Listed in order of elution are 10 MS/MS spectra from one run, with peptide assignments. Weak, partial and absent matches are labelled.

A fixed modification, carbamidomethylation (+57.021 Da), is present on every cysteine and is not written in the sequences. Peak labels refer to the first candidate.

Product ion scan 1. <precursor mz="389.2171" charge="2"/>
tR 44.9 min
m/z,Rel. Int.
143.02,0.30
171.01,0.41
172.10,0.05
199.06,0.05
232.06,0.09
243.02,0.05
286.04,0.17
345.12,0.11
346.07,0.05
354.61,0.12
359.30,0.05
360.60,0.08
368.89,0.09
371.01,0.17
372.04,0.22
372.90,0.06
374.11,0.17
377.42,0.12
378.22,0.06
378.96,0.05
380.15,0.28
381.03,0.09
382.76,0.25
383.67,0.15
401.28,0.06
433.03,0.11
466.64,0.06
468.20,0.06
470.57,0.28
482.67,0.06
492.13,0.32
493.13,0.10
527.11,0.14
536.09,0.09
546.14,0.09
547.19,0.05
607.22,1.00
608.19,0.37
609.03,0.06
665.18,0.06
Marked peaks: y2 = 232.06; y3 = 345.12; y4 = 492.13; y5 = 607.22; y6^2 = 360.60; b2 = 171.01; b3 = 286.04; b4 = 433.03; b5 = 546.14; a2 = 143.02; precursor-18^2 = 380.15; y4+i = 493.13; y5+i = 608.19
Proposed peptides:
1) GIDFIGR 80%

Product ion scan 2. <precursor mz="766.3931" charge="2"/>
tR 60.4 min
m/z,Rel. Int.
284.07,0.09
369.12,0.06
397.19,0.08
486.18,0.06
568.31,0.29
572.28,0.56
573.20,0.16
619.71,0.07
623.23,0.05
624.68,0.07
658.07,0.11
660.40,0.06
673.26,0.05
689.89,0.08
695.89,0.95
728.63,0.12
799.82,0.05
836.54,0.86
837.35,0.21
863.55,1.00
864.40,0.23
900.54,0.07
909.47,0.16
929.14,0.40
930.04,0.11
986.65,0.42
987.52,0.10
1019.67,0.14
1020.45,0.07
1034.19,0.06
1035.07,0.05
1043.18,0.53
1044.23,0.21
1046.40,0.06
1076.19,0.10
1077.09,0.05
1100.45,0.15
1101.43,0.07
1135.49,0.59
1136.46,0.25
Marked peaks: none
Proposed peptides: unidentified

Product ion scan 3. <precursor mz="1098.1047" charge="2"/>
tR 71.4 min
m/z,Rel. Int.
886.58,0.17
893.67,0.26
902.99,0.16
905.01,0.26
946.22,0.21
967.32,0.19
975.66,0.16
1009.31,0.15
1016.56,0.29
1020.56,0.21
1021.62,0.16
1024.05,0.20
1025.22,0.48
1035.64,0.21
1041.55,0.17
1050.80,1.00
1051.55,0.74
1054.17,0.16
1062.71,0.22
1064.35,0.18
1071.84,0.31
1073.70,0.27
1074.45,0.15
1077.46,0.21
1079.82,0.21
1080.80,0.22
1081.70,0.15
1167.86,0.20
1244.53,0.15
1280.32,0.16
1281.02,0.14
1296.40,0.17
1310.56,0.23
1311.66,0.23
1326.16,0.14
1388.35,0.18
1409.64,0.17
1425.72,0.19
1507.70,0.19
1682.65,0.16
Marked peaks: none
Proposed peptides: unidentified

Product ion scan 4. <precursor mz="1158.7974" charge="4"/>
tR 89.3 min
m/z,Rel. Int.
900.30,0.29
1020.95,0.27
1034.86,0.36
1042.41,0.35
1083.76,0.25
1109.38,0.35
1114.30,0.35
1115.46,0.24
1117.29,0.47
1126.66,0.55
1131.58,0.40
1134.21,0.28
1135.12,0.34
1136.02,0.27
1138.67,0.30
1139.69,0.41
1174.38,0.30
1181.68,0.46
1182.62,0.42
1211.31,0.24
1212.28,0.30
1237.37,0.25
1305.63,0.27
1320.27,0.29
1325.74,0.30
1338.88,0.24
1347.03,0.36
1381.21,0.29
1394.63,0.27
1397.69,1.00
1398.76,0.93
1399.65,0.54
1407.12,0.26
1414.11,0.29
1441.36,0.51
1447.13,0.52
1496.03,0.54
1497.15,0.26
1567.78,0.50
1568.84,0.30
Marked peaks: none
Proposed peptides: unknown

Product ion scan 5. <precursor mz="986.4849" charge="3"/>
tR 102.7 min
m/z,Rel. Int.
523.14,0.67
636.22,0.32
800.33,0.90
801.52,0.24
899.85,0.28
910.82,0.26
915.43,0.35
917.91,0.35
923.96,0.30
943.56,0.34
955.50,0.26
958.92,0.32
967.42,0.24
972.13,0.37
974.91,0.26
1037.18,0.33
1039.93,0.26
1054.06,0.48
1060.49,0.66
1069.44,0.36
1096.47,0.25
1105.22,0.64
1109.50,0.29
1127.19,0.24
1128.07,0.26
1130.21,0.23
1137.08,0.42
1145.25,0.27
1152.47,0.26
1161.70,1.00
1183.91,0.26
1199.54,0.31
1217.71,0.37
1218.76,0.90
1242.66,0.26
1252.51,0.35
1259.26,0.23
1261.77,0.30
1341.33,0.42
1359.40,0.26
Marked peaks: y4 = 523.14; y5 = 636.22; y10 = 1137.08; b8 = 972.13; b15^2 = 910.82; b18^2 = 1069.44; b19^2 = 1105.22; b20^2 = 1161.70; b21^2 = 1217.71; b22^2 = 1261.77; b18-18^2 = 1060.49; b20-18^2 = 1152.47; b22-18^2 = 1252.51
Proposed peptides:
1) IQENIQVFDFQLSEEDMAAILSFNR 60%

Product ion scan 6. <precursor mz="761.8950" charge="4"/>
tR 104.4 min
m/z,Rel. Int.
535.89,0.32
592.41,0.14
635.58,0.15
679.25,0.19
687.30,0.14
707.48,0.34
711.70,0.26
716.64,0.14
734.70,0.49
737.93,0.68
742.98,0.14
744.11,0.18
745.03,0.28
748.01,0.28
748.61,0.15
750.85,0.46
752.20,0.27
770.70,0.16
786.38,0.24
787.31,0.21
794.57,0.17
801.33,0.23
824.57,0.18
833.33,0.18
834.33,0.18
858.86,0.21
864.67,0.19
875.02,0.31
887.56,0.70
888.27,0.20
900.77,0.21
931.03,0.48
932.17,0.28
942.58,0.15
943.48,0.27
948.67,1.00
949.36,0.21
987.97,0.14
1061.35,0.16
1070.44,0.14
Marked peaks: y11^2 = 592.41; b8 = 942.58; b14^2 = 801.33; b15^2 = 875.02; y10^2 or b9^2 = 535.89; b17^2 or y18^2 = 987.97; b9 or y10 = 1070.44
Proposed peptides:
1) (+42.01)-M(+15.99)AFIYNGSQTTVTEFILLGLTDDPVLK 60%
2) TVPPAVTGVTFLSGGQSEEEASINLNAINK picked at isotope +1 15%
The evidence is split between these peptides.

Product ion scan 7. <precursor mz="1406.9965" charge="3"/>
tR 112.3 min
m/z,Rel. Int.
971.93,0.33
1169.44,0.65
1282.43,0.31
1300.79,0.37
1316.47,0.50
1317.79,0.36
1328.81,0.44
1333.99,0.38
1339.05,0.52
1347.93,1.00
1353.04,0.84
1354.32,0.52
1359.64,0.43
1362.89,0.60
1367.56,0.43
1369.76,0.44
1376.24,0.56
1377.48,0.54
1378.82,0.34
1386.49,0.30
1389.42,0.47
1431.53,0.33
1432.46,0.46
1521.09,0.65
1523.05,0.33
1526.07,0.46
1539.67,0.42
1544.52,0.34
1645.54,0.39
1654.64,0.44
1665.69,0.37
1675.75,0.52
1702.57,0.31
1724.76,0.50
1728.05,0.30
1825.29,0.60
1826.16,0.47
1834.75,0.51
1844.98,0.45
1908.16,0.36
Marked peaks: y9 = 1169.44; y10 = 1316.47; y11 = 1431.53; y13 = 1645.54; y14 = 1702.57; y22^2 = 1282.43; y23^2 = 1339.05; b12 = 1359.64; b28^2 = 1526.07; b30^2 = 1654.64; b31^2 = 1728.05; b33^2 = 1834.75; b34^2 = 1908.16; y12 or y27^2 = 1544.52
Proposed peptides:
1) M(+15.99)LGQTPTKEELDAIIEEVDEDGSGTIDFEEFLVM(+15.99)MVR 50%
2) M(+15.99)LGQTPTKEELDAIIEEVDEDGSGTIDFEEFLVMM(+15.99)VR 40%
These differ only in where the modification sits.

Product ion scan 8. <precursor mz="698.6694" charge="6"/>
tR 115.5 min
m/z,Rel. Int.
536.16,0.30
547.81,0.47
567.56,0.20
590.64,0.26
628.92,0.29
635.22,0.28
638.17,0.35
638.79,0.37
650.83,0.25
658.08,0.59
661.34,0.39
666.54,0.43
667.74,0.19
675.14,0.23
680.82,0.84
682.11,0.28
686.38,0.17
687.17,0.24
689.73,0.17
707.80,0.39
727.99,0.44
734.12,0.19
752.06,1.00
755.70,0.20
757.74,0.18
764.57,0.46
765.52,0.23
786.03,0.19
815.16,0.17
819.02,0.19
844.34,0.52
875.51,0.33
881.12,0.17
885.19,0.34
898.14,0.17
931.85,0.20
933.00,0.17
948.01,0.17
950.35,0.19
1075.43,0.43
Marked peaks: y4 = 536.16; y5 = 635.22; y10^2 = 650.83; b13^2 = 707.80; b14^2 = 764.57
Proposed peptides:
1) MLGQTPTKEELDAIIEEVDEDGSGTIDFEEFLVMMVR 90%
Mods: none; Theoretical neutral mass: 4185.9684 Da; Error: +1.0 ppm; Share of listed intensity explained: 13%; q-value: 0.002

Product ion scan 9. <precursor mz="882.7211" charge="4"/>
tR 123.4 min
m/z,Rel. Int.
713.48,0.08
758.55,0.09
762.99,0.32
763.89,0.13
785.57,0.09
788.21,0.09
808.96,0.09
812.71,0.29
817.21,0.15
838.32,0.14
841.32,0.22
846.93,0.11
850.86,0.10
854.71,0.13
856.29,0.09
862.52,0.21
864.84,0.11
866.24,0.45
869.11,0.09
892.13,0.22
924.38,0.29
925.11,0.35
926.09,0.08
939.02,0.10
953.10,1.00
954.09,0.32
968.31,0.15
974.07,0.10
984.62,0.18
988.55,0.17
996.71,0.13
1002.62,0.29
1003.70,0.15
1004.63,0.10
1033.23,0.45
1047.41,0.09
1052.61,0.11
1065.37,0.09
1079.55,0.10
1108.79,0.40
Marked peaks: y17^2 = 953.10; y18^2 = 1002.62; y20^2 = 1108.79; b10 = 984.62; b17^2 = 812.71; b16^2 or y21^3 = 762.99
Proposed peptides:
1) TPTSAVEQAVGISAIVVGFMVPAGWVLAHLESYK 90%
Mods: none; Theoretical neutral mass: 3526.8534 Da; Error: +0.5 ppm; Share of listed intensity explained: 32%; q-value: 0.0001

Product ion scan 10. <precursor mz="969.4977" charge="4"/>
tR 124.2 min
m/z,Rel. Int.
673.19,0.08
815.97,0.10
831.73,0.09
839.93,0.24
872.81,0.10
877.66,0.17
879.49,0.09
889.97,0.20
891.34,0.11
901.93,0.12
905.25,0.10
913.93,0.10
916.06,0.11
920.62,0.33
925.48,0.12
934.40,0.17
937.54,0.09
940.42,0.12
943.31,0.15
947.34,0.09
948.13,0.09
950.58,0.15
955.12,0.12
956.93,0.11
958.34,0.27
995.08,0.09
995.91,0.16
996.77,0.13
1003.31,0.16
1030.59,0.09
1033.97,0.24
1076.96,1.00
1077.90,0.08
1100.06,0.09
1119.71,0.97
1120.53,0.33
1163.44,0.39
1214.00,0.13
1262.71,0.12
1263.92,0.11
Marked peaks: y25^3 = 839.93; y27^3 = 920.62; y28^3 = 958.34; y31^3 = 1076.96; y32^3 = 1119.71; b8 = 1003.31; y33^3 or b32^3 = 1163.44
Proposed peptides:
1) (-17.03)-QFEMEELILELAAQVLEDKGVGFGLVDSEKDAAVAK 90%
Mods: cyclisation to pyroglutamate on the N-terminus; Theoretical neutral mass: 3873.9598 Da; Error: +0.5 ppm; Share of listed intensity explained: 45%; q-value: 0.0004

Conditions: Cleavage enzyme: trypsin. Precursors were fragmented using CID. Fragments were measured at unit resolution, so match them within 0.5 m/z.